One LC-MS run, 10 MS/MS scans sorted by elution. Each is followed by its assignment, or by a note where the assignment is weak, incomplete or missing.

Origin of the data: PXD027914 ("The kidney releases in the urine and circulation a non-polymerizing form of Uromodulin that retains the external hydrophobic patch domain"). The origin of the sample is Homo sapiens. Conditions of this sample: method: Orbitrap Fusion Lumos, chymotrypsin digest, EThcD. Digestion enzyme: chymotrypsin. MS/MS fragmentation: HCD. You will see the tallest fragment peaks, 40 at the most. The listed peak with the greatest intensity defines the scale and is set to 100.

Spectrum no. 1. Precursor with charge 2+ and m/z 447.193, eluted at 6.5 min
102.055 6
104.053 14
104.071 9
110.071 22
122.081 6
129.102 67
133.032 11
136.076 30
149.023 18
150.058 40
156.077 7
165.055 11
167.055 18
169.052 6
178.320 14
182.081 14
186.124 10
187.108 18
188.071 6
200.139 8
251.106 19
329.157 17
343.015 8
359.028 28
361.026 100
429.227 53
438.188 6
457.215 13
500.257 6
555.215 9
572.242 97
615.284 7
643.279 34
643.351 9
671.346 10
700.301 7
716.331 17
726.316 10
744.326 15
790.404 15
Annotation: [(150.058, "y1 +M"), (251.106, "y2 +T"), (329.157, "b3 +RGD"), (457.215, "b4 +Q"), (572.242, "b5 +D"), (643.279, "b6 +A"), (744.326, "b7 +T"), (555.215, "b5-NH3"), (726.316, "b7-H2O"), (615.284, "a6"), (716.331, "a7"), (438.188, "p-H2O++"), (104.053, "imm M")]
Leading candidate: RGDQDATM
Confidence in the match: almost certain
Mods: none; From protein: Complement C3 (C3, P01024); Organism: Homo sapiens

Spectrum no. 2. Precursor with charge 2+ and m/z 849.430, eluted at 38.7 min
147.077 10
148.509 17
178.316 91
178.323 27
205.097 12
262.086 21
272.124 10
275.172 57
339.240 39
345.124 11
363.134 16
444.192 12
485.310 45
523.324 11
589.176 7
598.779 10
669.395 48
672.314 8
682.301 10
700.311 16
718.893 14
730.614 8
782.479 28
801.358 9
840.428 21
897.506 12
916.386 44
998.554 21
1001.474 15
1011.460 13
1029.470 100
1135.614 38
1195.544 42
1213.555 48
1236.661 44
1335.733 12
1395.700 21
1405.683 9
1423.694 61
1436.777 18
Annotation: [(147.077, "y1 +Q"), (275.172, "y2 +K"), (485.310, "y4 +PL"), (669.395, "y6 +PS"), (782.479, "y7 +L"), (897.506, "y8 +D"), (998.554, "y9 +T"), (1135.614, "y10 +H"), (1236.661, "y11 +T"), (1335.733, "y12 +V"), (1436.777, "y13 +T"), (718.893, "y13++"), (262.086, "b2 +TC[Carbamidomethyl]"), (363.134, "b3 +T"), (700.311, "b6 +VTH"), (801.358, "b7 +T"), (916.386, "b8 +D"), (1029.470, "b9 +L"), (1213.555, "b11 +PS"), (1423.694, "b13 +PL"), (345.124, "b3-H2O"), (444.192, "b4-H2O"), (682.301, "b6-H2O"), (1011.460, "b9-H2O"), (1195.544, "b11-H2O"), (1405.683, "b13-H2O"), (672.314, "a6"), (1001.474, "a9"), (1395.700, "a13"), (840.428, "p-H2O++"), (339.240, "int. PLK"), (523.324, "int. PSPLK")]
Leading candidate: TC[Carbamidomethyl]TVTHTDLPSPLKQ
Confidence in the match: almost certain
Mods: carbamidomethylation on C2

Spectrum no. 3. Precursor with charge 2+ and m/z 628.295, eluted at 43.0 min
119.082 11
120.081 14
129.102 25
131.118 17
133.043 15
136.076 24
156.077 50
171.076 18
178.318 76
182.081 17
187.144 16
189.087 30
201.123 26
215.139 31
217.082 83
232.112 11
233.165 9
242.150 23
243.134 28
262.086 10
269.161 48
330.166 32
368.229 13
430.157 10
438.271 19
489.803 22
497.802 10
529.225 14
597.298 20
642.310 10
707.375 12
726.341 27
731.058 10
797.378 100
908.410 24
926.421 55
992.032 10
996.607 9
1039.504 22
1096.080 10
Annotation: [(156.077, "y1 +H"), (269.161, "y2 +L"), (368.229, "y3 +V"), (597.298, "y5 +ND"), (726.341, "y6 +E"), (797.378, "y7 +A"), (926.421, "y8 +E"), (1039.504, "y9 +L"), (217.082, "b2 +TD"), (330.166, "b3 +L"), (908.410, "y8-H2O"), (189.087, "a2"), (215.139, "int. LE-CO"), (243.134, "int. LE"), (430.157, "int. AEND")]
Leading candidate: TDLEAENDVLH
Confidence in the match: almost certain
Mods: none; From protein: Alpha-2-macroglobulin (A2M, P01023); Organism: Homo sapiens

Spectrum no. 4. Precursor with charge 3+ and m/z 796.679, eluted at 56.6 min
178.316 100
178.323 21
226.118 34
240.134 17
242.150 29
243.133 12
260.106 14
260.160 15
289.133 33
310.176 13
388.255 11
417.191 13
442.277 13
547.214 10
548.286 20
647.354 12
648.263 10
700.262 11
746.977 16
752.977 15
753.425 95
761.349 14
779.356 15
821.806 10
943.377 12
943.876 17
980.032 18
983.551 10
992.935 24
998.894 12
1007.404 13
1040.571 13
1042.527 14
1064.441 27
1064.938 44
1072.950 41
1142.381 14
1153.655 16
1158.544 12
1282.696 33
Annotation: [(260.160, "y2 +QL"), (388.255, "y3 +K"), (548.286, "y4 +C[Carbamidomethyl]"), (647.354, "y5 +V"), (992.935, "y16++"), (1072.950, "y17++ +C[Carbamidomethyl]"), (1142.381, "b10"), (700.262, "b12++ +KE"), (821.806, "b14++ +DQ"), (1064.938, "b18++"), (242.150, "y2-H2O"), (243.133, "y2-NH3"), (1064.441, "y17-NH3++"), (226.118, "b3-H2O"), (417.191, "int. C[Carbamidomethyl]KQ")]
Leading candidate: GSVC[Carbamidomethyl]DDNWGEKEDQVVC[Carbamidomethyl]KQL with a sodium ion in place of a proton (+21.982 Da) (unlocalised)
Confidence in the match: about even

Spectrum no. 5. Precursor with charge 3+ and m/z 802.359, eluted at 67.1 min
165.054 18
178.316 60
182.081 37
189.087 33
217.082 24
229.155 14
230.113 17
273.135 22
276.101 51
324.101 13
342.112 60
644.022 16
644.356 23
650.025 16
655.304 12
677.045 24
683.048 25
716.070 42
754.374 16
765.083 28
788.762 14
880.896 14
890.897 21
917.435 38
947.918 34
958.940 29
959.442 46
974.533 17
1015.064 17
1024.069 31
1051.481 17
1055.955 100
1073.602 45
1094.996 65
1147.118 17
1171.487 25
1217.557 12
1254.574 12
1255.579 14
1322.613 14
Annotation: [(182.081, "y1 +Y"), (1171.487, "y11"), (880.896, "y16++"), (1051.481, "y20++"), (1094.996, "y21++ +S"), (217.082, "b2 +SE"), (958.940, "b19++"), (1055.955, "b21++ +GD[Cation:Na]"), (1217.557, "b12-NH3"), (189.087, "a2"), (959.442, "b19++ isotope")]
Leading candidate: SESGQGVTARNFPPSQDASGDLY, carrying a sodium ion in place of a proton (+21.982 Da) at an undetermined site
Confidence in the match: about even

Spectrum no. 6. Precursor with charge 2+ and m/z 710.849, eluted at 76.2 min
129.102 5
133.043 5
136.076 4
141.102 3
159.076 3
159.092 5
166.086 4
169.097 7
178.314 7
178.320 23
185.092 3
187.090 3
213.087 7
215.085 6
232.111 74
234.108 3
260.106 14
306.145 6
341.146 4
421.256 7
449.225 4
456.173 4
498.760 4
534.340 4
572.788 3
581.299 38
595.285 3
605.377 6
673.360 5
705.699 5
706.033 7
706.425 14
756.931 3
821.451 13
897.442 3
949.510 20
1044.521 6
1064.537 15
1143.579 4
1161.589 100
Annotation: [(166.086, "y1 +F"), (421.256, "y3 +RV"), (534.340, "y4 +I"), (605.377, "y5 +A"), (706.425, "y6 +T"), (821.451, "y7 +D"), (949.510, "y8 +Q"), (1064.537, "y9 +D"), (1161.589, "y10 +P"), (581.299, "y10++"), (260.106, "b2 +C[Carbamidomethyl]V"), (1143.579, "y10-H2O"), (572.788, "y10-NH3++"), (133.043, "a1"), (232.111, "a2"), (185.092, "int. PD-CO"), (213.087, "int. PD"), (341.146, "int. PDQ"), (456.173, "int. PDQD")]
Leading candidate: C[Carbamidomethyl]VPDQDTAIRVF
Confidence in the match: almost certain
Mods: carbamidomethylation on C1

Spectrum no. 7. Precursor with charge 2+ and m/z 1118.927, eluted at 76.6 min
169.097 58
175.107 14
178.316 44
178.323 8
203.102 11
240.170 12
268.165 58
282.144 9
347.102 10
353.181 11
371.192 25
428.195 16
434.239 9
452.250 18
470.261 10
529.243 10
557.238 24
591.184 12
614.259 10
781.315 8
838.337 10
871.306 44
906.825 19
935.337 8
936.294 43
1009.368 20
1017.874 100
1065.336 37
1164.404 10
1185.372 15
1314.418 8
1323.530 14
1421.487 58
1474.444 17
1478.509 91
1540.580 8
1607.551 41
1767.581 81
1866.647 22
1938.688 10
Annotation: [(1065.336, "y9"), (1164.404, "y10 +V"), (1421.487, "y12 +PC[Carbamidomethyl]"), (1478.509, "y13 +G"), (1607.551, "y14 +E"), (1767.581, "y15 +C[Carbamidomethyl]"), (1866.647, "y16 +V"), (203.102, "b2 +TT"), (371.192, "b4 +PA"), (470.261, "b5 +V"), (1323.530, "b12"), (1540.580, "b14 +GC[Carbamidomethyl]"), (282.144, "b3-H2O"), (353.181, "b4-H2O"), (452.250, "b5-H2O"), (175.107, "a2"), (169.097, "int. PA"), (268.165, "int. PAV"), (347.102, "int. C[Carbamidomethyl]EG"), (428.195, "int. PAVC[Carbamidomethyl]"), (557.238, "int. PAVC[Carbamidomethyl]E"), (614.259, "int. PAVC[Carbamidomethyl]EG")]
Leading candidate: TTPAVC[Carbamidomethyl]EGPC[Carbamidomethyl]VEGC[Carbamidomethyl]QC[Carbamidomethyl]DAGF, carrying a sodium ion in place of a proton (+21.982 Da) at an undetermined site
Confidence in the match: highly likely
From protein: IgGFc-binding protein (FCGBP, Q9Y6R7); Organism: Homo sapiens

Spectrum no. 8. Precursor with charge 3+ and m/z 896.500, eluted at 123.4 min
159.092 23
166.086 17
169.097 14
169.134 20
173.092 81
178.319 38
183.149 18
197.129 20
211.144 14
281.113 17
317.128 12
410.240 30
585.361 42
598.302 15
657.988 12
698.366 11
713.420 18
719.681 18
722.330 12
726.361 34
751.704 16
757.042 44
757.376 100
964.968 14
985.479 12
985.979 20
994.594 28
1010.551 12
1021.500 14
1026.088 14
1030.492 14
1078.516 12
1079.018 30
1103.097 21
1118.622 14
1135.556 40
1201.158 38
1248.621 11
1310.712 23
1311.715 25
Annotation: [(166.086, "y1 +F"), (281.113, "y2 +D"), (1103.097, "y22++"), (1201.158, "y24++ +PV"), (173.092, "b2 +TA")]
Leading candidate: TALPVSVADGRISVTQGASKALLVADF picked at isotope +1
Confidence in the match: about even

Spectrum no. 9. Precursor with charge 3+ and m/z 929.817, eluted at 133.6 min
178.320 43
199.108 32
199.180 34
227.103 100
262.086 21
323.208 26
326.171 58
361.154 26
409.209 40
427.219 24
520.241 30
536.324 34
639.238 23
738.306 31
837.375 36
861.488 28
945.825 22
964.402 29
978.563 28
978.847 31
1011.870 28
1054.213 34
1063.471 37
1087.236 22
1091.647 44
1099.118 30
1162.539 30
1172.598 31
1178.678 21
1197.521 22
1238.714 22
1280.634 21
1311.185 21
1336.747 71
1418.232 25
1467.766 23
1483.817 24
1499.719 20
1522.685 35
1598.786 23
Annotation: [(520.241, "y4"), (1172.598, "y20++"), (1280.634, "y22++ +SE"), (1311.185, "b23++"), (199.180, "a2")]
Leading candidate: LLSEPINIIDALEM[Oxidation]RDAVEKPQEF picked at isotope +1
Confidence in the match: about even

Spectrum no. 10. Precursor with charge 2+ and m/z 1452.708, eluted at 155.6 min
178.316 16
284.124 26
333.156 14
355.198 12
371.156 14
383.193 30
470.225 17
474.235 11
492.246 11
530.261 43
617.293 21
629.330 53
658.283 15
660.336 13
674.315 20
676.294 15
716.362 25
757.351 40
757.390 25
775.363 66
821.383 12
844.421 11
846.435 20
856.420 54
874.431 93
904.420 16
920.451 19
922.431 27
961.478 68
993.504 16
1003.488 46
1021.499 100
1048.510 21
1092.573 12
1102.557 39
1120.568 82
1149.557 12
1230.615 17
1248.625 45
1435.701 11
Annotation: none
Leading candidate: no confident match